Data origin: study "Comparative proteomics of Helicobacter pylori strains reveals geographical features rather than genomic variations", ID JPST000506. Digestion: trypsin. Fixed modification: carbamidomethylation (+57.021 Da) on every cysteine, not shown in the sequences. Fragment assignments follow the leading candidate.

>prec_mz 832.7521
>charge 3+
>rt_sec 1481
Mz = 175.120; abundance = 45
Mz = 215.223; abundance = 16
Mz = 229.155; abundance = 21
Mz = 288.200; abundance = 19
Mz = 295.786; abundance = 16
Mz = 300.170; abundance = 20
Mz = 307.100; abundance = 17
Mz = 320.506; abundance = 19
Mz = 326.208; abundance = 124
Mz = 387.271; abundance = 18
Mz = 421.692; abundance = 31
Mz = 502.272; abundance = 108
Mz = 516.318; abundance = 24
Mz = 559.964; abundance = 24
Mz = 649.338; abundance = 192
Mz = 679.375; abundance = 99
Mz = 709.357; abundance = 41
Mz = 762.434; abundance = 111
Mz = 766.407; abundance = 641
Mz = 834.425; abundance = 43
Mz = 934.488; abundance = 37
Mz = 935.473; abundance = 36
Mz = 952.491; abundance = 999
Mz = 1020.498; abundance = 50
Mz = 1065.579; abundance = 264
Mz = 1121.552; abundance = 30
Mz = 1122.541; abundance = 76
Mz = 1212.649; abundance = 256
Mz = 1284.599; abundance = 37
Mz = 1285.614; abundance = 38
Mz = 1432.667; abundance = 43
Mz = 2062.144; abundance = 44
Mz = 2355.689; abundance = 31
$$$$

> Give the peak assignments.
ion	m/z
y1 +R	175.120
y2 +L	288.200
y3 +V	387.271
y4 +E	516.318
y5 +Y	679.375
y6 +S	766.407
y7 +W	952.491
y8 +L	1065.579
y9 +F	1212.649
b6	709.357
b8 +PE	935.473
b9 +W	1121.552
b10 +Y	1284.599
y7-18	934.488
internal LW	300.170

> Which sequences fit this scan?
TPPHIYPEWYFLWSYEVLR - confident, 99%

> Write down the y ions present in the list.
y1, y2, y3, y4, y5, y6, y7, y8 and y9.

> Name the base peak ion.
mz=952.491; ion=y7; description=the last 7 residues (WSYEVLR), charge 1+

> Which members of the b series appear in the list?
b6, b8, b9 and b10.

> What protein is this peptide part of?
Cytochrome bc complex cytochrome b subunit (RGC53_03880, A0AAW8XF19, Helicobacter pylori), residues 293 to 311; number of other genes with the same peptide: 30.